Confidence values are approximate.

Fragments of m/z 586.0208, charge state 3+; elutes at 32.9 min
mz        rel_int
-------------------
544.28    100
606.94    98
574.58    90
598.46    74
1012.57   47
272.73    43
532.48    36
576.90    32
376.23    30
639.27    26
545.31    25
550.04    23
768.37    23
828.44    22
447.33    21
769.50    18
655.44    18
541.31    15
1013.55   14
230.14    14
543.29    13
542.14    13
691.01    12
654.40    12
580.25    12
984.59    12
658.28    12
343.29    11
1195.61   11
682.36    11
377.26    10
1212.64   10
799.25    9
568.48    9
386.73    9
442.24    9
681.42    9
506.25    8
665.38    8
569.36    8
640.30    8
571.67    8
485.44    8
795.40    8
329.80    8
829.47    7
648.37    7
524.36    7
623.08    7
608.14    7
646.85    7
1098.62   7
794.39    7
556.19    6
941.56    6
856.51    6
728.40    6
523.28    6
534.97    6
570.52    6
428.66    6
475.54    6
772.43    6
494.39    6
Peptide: (tmt)-LVVLDSQNNPAK(tmt)
Confidence: firm
PTMs: a TMT 6/10/11-plex tag on the N-terminus and a TMT 6/10/11-plex tag on K12; Formula: C72[13C]8H136N18[15N]2O23; Calculated mass: 1755.0296 Da; Backbone bonds with an ion: 11 of 11; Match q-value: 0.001; From protein: Ribose import binding protein RbsB (rbsB, P02925); Position in protein: 59-70; Organism: Escherichia coli; Observed mass: 1755.041 Da; Peptide ends: one end was not made by the enzyme; Residues whose order the peaks leave open: none
Ions assigned: [(376.23, "y1"), (447.33, "y2"), (544.28, "y3"), (272.73, "y3++"), (329.80, "y4++"), (772.43, "y5"), (386.73, "y5++"), (494.39, "y7++"), (343.29, "b1"), (442.24, "b2"), (541.31, "b3"), (654.40, "b4"), (856.51, "b6"), (428.66, "b6++"), (984.59, "b7"), (1098.62, "b8"), (550.04, "b8++"), (1212.64, "b9"), (606.94, "b9++"), (655.44, "b10++"), (691.01, "b11++"), (523.28, "b3-H2O"), (1195.61, "b9-NH3"), (658.28, "y4 or y10++"), (580.25, "precursor-H2O+++"), (377.26, "y1 isotope"), (545.31, "y3 isotope")]

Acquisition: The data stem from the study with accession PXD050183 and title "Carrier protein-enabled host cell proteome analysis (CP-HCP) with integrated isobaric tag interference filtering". The specimen is from Escherichia coli. Sample conditions: strain: DH5-alpha; material: cell lysate digest; medium: LB broth. Cleaved with trypsin. Instrument: Orbitrap Fusion; fragmentation: CID. Fragment tolerance: 0.5 m/z.